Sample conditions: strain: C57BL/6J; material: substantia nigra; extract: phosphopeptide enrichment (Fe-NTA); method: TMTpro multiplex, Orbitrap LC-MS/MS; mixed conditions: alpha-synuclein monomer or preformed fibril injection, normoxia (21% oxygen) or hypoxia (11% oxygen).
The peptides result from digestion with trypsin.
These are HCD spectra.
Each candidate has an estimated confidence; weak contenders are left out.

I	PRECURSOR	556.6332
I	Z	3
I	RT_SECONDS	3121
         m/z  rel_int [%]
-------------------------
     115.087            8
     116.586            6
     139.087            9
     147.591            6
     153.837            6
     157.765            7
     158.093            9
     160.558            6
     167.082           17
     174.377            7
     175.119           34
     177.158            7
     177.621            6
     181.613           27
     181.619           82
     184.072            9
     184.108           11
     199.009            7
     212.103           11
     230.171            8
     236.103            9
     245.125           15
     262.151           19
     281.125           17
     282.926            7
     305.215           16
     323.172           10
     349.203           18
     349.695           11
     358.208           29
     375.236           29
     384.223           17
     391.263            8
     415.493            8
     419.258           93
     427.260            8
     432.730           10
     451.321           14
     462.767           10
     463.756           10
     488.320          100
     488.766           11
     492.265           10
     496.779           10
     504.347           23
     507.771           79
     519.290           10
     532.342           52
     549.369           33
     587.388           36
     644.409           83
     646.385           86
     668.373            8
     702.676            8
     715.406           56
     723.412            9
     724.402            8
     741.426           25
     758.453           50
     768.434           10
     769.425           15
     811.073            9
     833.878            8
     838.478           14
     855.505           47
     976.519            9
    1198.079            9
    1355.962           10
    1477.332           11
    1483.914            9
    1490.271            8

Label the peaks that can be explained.
158.09	y1-NH3
175.12	y1
184.11	int PN-CO
212.10	int PN
245.13	y2-NH3
262.15	y2
305.22	whole tag
358.21	y3-NH3
375.24	y3
384.22	int NGVL
391.26	a1
419.26	b1
462.77	y9-H3PO4++
488.32	y4
504.35	a2
532.34	b2
587.39	y5
644.41	y6
646.39	b3
715.41	b4-H3PO4
741.43	y7-NH3
758.45	y7
838.48	y8-NH3
855.51	y8

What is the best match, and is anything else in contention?
(tmtpro)-NLNS(ph)PNGVLLSR
Match confidence: 0.99